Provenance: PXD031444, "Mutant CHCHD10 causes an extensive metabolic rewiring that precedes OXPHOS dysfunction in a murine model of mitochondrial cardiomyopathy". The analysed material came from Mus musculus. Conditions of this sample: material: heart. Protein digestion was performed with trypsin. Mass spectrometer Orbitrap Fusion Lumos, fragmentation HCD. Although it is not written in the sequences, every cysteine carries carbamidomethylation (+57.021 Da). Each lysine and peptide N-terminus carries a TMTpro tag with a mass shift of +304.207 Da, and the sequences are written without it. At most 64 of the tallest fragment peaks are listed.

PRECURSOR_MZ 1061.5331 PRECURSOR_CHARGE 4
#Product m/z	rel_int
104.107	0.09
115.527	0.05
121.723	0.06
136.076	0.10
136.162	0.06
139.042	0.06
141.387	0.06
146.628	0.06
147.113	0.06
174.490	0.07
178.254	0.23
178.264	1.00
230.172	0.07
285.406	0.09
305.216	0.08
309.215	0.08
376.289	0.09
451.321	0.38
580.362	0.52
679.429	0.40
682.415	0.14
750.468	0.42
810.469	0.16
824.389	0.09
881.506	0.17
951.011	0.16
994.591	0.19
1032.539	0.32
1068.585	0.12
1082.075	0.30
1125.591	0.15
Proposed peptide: TYLQALPYFDRLDYVSMM(ox)CNEQAYSIAVEK 50%; or TYLQALPYFDRLDYVSM(ox)MCNEQAYSIAVEK 40%
The doubt is over which residue is modified.
From protein: NADH dehydrogenase [ubiquinone] iron-sulfur protein 2, mitochondrial (Ndufs2, Q91WD5)
Protein's organism: Mus musculus
Peak annotations, taking the likeliest candidate: 580.362 y2; 750.468 y4; 679.429 y3; 451.321 y1; 1032.539 b14++; 1082.075 b15++; 994.591 b6; 881.506 b5; 810.469 b4; 951.011 b13++; 1125.591 b16++; 682.415 b3; 136.076 Imm-Y; 305.216 tag ion